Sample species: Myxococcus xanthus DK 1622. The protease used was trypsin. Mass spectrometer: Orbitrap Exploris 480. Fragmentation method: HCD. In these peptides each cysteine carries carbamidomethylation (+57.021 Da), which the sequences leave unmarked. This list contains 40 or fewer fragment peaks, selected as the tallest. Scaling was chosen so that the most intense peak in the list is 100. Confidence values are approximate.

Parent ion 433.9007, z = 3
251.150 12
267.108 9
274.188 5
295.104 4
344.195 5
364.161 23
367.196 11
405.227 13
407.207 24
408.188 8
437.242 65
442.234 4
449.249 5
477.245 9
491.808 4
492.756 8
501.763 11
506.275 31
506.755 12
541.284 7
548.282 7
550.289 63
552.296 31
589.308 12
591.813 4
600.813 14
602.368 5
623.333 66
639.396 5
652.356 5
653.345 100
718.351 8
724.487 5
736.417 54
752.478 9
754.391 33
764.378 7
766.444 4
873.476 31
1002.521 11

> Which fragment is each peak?
251.150  HL internal
267.108  EH internal
274.188  y2
364.161  PEH internal
367.196  y9^3
405.227  y3
437.242  y7^2
477.245  PEHL internal
492.756  y8-H2O^2
501.763  y8^2
541.284  y9-H2O^2
548.282  PEHLA internal
550.289  y9^2
552.296  y4
591.813  y10-H2O^2
600.813  y10^2
623.333  y5
736.417  y6
873.476  y7
1002.521  y8

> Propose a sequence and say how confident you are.
VTPEHLAFMVR
Posterior probability: 0.99